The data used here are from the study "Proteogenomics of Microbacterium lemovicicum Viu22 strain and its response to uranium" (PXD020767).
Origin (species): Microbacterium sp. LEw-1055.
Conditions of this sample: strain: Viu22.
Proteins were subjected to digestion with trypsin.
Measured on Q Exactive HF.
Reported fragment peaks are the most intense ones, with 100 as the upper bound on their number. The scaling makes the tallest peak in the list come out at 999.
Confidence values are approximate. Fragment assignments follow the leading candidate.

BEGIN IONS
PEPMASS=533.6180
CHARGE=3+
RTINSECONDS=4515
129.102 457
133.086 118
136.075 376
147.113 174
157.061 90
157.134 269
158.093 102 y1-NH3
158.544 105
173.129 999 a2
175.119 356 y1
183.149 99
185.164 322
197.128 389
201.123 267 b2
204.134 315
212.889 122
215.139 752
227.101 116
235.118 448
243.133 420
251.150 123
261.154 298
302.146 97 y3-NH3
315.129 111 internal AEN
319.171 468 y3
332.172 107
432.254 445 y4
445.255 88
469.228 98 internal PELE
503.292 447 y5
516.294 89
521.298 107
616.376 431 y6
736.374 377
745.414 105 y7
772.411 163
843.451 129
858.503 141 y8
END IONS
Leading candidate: TVAENPELELALGSR 99%
Calculated monoisotopic mass: 1597.8312 Da
Cleavages seen: 8 of 14
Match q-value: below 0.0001
Observed mass: 1597.832 Da